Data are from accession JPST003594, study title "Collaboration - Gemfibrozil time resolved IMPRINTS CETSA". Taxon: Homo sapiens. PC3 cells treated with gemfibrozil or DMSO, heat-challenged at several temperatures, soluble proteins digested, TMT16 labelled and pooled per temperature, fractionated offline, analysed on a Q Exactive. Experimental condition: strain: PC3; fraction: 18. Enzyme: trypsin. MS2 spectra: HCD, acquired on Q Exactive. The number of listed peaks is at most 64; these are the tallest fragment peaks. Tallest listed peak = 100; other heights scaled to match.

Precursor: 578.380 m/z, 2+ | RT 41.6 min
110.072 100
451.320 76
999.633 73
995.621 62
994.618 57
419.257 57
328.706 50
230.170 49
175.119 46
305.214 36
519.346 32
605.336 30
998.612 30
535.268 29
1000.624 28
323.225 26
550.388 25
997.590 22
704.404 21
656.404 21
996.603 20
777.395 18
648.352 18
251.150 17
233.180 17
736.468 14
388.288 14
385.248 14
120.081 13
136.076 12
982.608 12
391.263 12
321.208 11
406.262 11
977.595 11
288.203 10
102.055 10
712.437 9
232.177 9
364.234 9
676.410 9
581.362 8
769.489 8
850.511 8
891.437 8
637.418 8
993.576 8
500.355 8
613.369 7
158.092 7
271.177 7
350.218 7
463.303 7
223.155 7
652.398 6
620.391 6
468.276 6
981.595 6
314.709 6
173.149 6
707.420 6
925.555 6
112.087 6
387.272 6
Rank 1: [TMTpro]-TLHLVLR 99%
PTMs: a TMTpro tag on the N-terminus | Intensity explained: 27% | Bonds covered: 6 of 6 | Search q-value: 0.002 | Neutral mass: 1154.745 Da | Cleavage: one end was not made by the enzyme | Stretches of unproven order: none
Labelled peaks:
imm. H 110.07
imm. R-NH3 112.09
y_1-NH3 158.09
y_1 175.12
y_2-NH3 271.18
y_2 288.20
tag ion 305.21
internal HLV 350.22
internal LHL 364.23
b_4^2+ 385.25
y_3 387.27
b_1 406.26
internal LHLV 463.30
y_4 500.36
b_2 519.35
y_5-NH3 620.39
y_5 637.42
b_3 656.40
b_4 769.49